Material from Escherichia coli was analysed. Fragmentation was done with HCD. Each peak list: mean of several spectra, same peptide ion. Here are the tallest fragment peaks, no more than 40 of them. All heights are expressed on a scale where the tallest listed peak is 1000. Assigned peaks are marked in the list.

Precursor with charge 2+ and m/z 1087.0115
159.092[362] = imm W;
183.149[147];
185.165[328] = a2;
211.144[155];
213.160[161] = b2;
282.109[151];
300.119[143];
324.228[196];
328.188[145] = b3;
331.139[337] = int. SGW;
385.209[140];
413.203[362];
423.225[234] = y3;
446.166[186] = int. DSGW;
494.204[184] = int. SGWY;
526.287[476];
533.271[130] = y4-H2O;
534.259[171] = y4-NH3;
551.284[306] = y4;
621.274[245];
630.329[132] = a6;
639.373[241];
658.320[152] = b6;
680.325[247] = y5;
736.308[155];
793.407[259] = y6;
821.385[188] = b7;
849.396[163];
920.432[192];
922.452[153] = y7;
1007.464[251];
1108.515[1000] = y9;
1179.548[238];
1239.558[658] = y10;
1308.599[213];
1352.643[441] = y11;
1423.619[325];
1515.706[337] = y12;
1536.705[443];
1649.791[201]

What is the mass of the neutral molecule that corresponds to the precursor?
Computed: 2172.008 Da. Method: (m/z − 1.00728) × 2.

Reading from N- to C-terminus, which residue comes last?
K, that is, lysine.

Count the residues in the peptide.
Number of residues: 18.

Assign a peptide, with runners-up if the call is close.
VLDSGWYIMGEELEQFEK 99%

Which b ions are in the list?
b2, b3, b6 and b7.

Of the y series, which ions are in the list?
y3, y4, y5, y6, y7, y9, y10, y11 and y12.

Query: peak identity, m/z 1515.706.
Ion: y12. m/z: 1515.706. Corresponds to the last 12 residues (YIMGEELEQFEK), charge 1+.

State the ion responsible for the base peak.
The ion y9 gives the peak at m/z 1108.515; it corresponds to the last 9 residues (GEELEQFEK), charge 1+.